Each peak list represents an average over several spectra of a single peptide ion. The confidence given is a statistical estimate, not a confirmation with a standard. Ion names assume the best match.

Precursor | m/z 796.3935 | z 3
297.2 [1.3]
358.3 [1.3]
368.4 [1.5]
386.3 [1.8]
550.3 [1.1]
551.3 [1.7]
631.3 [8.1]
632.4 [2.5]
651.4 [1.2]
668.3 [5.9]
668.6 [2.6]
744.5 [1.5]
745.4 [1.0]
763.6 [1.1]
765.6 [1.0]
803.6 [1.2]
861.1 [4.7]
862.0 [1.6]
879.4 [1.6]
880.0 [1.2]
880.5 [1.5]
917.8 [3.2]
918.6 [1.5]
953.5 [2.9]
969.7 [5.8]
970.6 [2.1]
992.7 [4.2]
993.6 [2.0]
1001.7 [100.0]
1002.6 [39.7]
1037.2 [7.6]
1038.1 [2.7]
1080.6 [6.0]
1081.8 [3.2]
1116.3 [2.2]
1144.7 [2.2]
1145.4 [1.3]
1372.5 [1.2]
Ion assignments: 1001.7 [y(18)++] | 631.3 [y(6)] | 1037.2 [y(19)++] | 1080.6 [y(20)++] | 668.3 [y(18)+++] | 861.1 [y(15)++] | 992.7 [y(18)-H2O++] | 917.8 [y(16)++] | 632.4 [y(6) isotope] | 1144.7 [y(22)++] | 1116.3 [y(21)++]
Peptide call: VGASAPAIDYHSQQM[Oxidation]ALPASTQK
Probability: 90%
Modifications: oxidation on M15 | Elemental formula: C102H163N29O35S | Explained intensity: 63% | Cleavages seen: 8 of 22 | Protein: D-alanyl-D-alanine carboxypeptidase DacB (dacB, P24228) | Location: 43-65

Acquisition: Source species: Escherichia coli. These are CID spectra. The fragment scans are low resolution (about ±0.5 m/z).